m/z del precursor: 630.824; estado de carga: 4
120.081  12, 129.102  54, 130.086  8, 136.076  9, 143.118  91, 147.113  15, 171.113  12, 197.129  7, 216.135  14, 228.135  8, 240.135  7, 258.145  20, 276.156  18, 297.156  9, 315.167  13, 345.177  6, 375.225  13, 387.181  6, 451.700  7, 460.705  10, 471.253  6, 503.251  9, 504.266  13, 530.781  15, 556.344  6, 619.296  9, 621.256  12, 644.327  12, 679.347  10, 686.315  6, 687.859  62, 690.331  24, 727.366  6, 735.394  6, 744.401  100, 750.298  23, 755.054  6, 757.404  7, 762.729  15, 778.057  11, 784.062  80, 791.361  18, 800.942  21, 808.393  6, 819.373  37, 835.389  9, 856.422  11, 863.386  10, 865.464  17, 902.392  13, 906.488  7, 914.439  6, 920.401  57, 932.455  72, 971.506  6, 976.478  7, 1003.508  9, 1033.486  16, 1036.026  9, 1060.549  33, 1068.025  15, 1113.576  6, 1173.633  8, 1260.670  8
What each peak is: 147.11 is y1, 276.16 is y2, 375.23 is y3, 504.27 is y4, 619.30 is y5, 690.33 is y6, 819.37 is y7, 932.46 is y8, 1060.55 is y9, 530.78 is y9 2+, 1173.63 is y10, 1260.67 is y11, 687.86 is y12 2+, 744.40 is y13 2+, 800.94 is y14 2+, 865.46 is y15 2+, 1003.51 is y17 2+, 1068.03 is y18 2+, 755.05 is y19 3+, 784.06 is y20 3+, 171.11 is b2, 258.15 is b3, 644.33 is b6, 791.36 is b7, 920.40 is b8, 460.71 is b8 2+, 1033.49 is b9, 129.10 is y1-H2O, 130.09 is y1-NH3, 914.44 is y8-H2O, 679.35 is y12-NH3 2+, 735.39 is y13-H2O 2+, 971.51 is y17-CH4SO 2+, 1036.03 is y18-CH4SO 2+, 240.14 is b3-H2O, 727.37 is b7-CH4SO, 387.18 is b7-H2O 2+, 902.39 is b8-H2O, 451.70 is b8-H2O 2+, 143.12 is a2, 216.14 is int(SK), 228.14 is int(LN), 297.16 is int(LNS-H2O), 315.17 is int(LNS), 345.18 is int(SKE), 503.25 is int(M[Oxidation]EIL)
Match: GLSKEEM[Oxidation]EILNSLKLEADEVEK
Match probability: 0.99
Modifications: oxidation on M7
Monoisotopic mass: 2519.2677 Da
Bonds covered: 20 of 21
Source protein: Violaxanthin de-epoxidase (KIW84_030223, A0A9D4XP18)
Location: 434-455
Organism: Pisum sativum
Measured neutral mass: 2519.267 Da

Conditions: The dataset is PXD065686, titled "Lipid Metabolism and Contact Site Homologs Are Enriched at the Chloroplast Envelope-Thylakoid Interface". The sample under study is from Lathyrus oleraceus. Conditions of this sample: material: chloroplast membrane fraction; extract: sucrose gradient membrane fraction, in-gel tryptic digest. The enzyme used for digestion was trypsin. The instrument used was Orbitrap Eclipse.